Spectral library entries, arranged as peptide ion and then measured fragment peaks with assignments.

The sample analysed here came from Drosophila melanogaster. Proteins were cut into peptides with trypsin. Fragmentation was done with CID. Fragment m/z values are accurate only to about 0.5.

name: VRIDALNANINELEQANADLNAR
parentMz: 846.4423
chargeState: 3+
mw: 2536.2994
mzs: [427.34, 473.56, 483.60, 504.61, 509.50, 518.01, 531.95, 535.54, 587.79, 599.01, 642.39, 649.50, 652.38, 653.84, 659.45, 662.56, 695.09, 710.54, 713.65, 718.49, 719.50, 720.52, 727.15, 727.84, 729.50, 730.61, 744.65, 747.55, 755.60, 765.63, 766.71, 770.34, 771.58, 773.66, 777.04, 780.89, 782.72, 783.79, 789.66, 791.24, 792.58, 794.64, 797.58, 809.56, 810.53, 811.62, 813.67, 814.51, 815.32, 818.26, 819.03, 822.69, 826.80, 828.65, 829.59, 831.76, 834.63, 835.73, 837.13, 838.00, 840.25, 857.20, 883.70, 908.75, 946.75, 952.91, 967.19, 972.45, 973.91, 976.79, 981.42, 984.24, 985.80, 988.19, 1003.02, 1016.46, 1018.09, 1025.72, 1028.27, 1033.23, 1042.09, 1049.72, 1059.64, 1080.86, 1084.26, 1085.39, 1095.75, 1101.94, 1116.23, 1141.68, 1147.06, 1150.77, 1151.87, 1176.82, 1182.11, 1200.70, 1214.81, 1408.91, 1436.94, 1440.73]
intensities: [90, 120, 100, 92, 98, 86, 146, 90, 97, 234, 110, 214, 128, 115, 92, 145, 183, 96, 107, 95, 376, 89, 92, 95, 101, 137, 143, 218, 145, 108, 129, 113, 136, 280, 123, 90, 209, 127, 97, 101, 94, 136, 184, 92, 130, 107, 159, 203, 210, 251, 320, 179, 595, 999, 227, 141, 646, 501, 205, 166, 95, 99, 139, 187, 133, 111, 398, 191, 122, 191, 119, 89, 122, 206, 99, 193, 117, 129, 114, 173, 209, 179, 121, 281, 207, 247, 375, 212, 115, 107, 219, 122, 89, 168, 151, 126, 91, 88, 127, 113]
ion: [null, "y4", null, null, null, null, null, null, null, null, null, null, null, null, null, "b12(2+)", null, null, null, null, null, null, null, null, "y13(2+)", null, null, null, "y7-H2O", "b7-NH3", null, null, null, "y7", null, null, "b7", null, null, null, null, null, null, null, null, null, null, null, null, null, null, null, null, null, null, null, null, null, null, null, null, null, null, null, null, null, null, null, null, null, null, null, null, null, null, null, null, null, null, "b19(2+)", null, null, null, "b10", null, "y20(2+)", null, null, null, null, "b21(2+)", null, null, null, null, null, "y11", null, "b13", null]
ID confidence: 99%

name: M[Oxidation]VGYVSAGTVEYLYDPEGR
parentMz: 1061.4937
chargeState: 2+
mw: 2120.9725
mzs: [458.43, 459.58, 549.30, 573.25, 574.38, 585.43, 632.33, 633.40, 642.36, 660.51, 662.39, 678.59, 690.65, 703.57, 706.36, 714.52, 728.58, 736.55, 749.48, 753.59, 764.61, 769.98, 782.56, 783.50, 785.52, 825.58, 831.81, 838.41, 841.74, 849.48, 850.29, 863.65, 883.53, 886.72, 890.85, 900.10, 910.49, 919.69, 927.74, 930.35, 952.41, 953.77, 963.68, 965.77, 981.79, 982.77, 988.50, 1000.66, 1005.61, 1007.08, 1007.82, 1008.61, 1012.58, 1014.39, 1017.88, 1030.34, 1035.50, 1040.52, 1043.58, 1044.63, 1056.74, 1075.58, 1086.05, 1094.58, 1095.56, 1111.69, 1138.84, 1141.75, 1142.64, 1157.64, 1206.73, 1210.64, 1240.78, 1249.66, 1255.86, 1274.55, 1294.23, 1341.78, 1343.00, 1343.72, 1398.82, 1399.76, 1460.81, 1469.97, 1470.89, 1471.98, 1520.61, 1521.27, 1532.93, 1538.64, 1550.99, 1556.73, 1557.76, 1558.91, 1635.58, 1655.91, 1664.80, 1666.02, 1749.16, 1892.28]
intensities: [463, 208, 171, 118, 160, 118, 124, 157, 202, 112, 139, 151, 113, 144, 218, 127, 205, 233, 257, 148, 174, 150, 121, 235, 113, 127, 200, 176, 159, 440, 193, 208, 198, 148, 207, 144, 225, 230, 171, 174, 167, 153, 165, 463, 213, 184, 359, 124, 190, 160, 212, 120, 692, 186, 155, 430, 147, 143, 334, 523, 195, 130, 111, 175, 149, 152, 108, 438, 454, 247, 119, 140, 282, 133, 139, 172, 272, 175, 172, 163, 677, 411, 117, 358, 225, 187, 137, 179, 165, 201, 113, 403, 999, 292, 138, 157, 188, 161, 194, 129]
ion: ["y4", null, null, "y5", null, null, null, null, null, null, null, null, null, null, "b7-H2O", null, null, "y6", null, "a8", null, null, null, null, null, null, null, null, null, "y7", "y7 iso1", null, null, null, null, null, null, null, null, null, null, null, "b10-H2O", null, "b10", null, null, null, null, null, null, null, "y8", null, null, null, null, null, null, null, null, null, null, null, null, null, null, "y9", null, null, null, null, "y10", null, null, null, null, "y11", null, null, "y12", "y12 iso1", null, "y13", "y13 iso1", null, null, null, null, null, null, "y14", null, null, null, "y15", "b15", null, null, null]
ID confidence: 99%